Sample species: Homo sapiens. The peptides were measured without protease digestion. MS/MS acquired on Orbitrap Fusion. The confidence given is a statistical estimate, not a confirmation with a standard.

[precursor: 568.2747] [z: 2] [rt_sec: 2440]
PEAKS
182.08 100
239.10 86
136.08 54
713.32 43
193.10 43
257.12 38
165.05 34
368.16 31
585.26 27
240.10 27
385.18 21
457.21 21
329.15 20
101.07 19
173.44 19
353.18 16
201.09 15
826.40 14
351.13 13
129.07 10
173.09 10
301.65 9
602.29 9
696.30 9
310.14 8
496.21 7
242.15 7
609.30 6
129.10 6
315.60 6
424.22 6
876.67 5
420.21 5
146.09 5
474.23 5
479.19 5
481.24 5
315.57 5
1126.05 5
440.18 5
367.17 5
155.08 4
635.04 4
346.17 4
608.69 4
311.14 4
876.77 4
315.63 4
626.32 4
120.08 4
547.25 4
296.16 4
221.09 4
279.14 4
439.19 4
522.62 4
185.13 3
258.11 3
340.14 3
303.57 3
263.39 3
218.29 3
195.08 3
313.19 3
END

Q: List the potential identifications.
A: AEQQQQLAGY, 0.99

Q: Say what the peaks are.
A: 101.07 (Q immonium), 129.07 (AG internal), 136.08 (Y immonium), 173.09 (a2), 182.08 (y1), 185.13 (LA internal), 201.09 (b2), 221.09 (y2-H2O), 239.10 (y2), 240.10 (EQ-H2O internal), 242.15 (QL internal), 257.12 (QQ internal), 258.11 (EQ internal), 310.14 (y3), 311.14 (b3-H2O), 313.19 (QLA internal), 329.15 (b3), 385.18 (QQQ internal), 439.19 (b4-H2O), 440.18 (b4-NH3), 457.21 (b4), 585.26 (b5), 696.30 (b6-NH3), 713.32 (b6), 826.40 (b7)